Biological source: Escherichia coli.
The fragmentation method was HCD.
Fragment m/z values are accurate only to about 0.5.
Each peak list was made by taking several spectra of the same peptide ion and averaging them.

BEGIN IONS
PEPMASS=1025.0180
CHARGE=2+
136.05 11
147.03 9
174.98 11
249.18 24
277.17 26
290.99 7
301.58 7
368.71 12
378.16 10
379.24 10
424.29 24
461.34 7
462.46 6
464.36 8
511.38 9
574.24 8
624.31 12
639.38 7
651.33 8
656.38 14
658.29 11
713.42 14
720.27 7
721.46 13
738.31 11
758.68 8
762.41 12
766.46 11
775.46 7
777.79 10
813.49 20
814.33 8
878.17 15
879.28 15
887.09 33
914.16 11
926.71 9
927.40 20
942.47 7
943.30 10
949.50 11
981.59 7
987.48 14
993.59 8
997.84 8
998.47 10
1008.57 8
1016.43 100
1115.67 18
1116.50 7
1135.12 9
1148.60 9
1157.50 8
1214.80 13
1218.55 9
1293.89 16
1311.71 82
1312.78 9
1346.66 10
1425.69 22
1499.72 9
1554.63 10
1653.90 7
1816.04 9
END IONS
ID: YLFAENPVVHLDTATSGSK (0.99)
Modifications: none | Molecular formula: C92H141N23O30 | Bonds covered: 14 of 18
Peak assignments:
  147.03 y1
  290.99 y3
  378.16 y4
  651.33 y7
  766.46 y8
  1115.67 y11
  1214.80 y12
  1311.71 y13
  656.38 y13^2+
  1425.69 y14
  713.42 y14^2+
  1554.63 y15
  813.49 y16^2+
  887.09 y17^2+
  277.17 b2
  424.29 b3
  624.31 b5
  738.31 b6
  1499.72 b13
  1816.04 b17
  461.34 y5-H2O
  998.47 y10-H2O
  878.17 y17-H2O^2+
  720.27 b6-H2O
  721.46 b6-NH3
  1653.90 b15-H2O
  249.18 a2
  1116.50 y11 M+1
  1312.78 y13 M+1